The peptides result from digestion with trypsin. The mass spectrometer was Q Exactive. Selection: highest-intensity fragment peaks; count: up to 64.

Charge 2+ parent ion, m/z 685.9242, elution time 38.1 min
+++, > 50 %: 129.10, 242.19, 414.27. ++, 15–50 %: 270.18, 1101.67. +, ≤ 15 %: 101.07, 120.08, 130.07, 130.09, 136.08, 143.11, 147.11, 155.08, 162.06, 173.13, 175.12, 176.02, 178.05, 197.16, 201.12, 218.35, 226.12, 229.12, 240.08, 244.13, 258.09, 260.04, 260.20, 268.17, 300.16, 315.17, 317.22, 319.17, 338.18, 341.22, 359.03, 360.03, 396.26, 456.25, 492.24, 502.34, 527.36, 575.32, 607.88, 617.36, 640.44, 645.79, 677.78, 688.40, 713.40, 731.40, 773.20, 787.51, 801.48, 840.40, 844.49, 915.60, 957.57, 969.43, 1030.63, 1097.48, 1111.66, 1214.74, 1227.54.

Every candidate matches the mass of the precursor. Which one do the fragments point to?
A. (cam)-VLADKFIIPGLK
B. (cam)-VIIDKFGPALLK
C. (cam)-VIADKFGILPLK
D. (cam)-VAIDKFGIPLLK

A, sequence (cam)-VLADKFIIPGLK. Matched b and y ion counts: 19 for A, 7 for B, 14 for C and 12 for D.

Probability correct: 90%
Matched peaks: 147.11 is y1; 260.20 is y2; 317.22 is y3; 414.27 is y4; 527.36 is y5; 640.44 is y6; 787.51 is y7; 915.60 is y8; 1030.63 is y9; 1101.67 is y10; 1214.74 is y11; 607.88 is y11^2; 270.18 is b2; 341.22 is b3; 456.25 is b4; 731.40 is b6; 844.49 is b7; 957.57 is b8; 1111.66 is b10; 130.09 is y1-NH3; 396.26 is y4-H2O; 713.40 is b6-H2O; 129.10 is a1; 242.19 is a2; 155.08 is int. PG; 244.13 is int. DK; 268.17 is int. IPG; 300.16 is int. LAD; 315.17 is int. ADK; 502.34 is int. KFII; 120.08 is imm F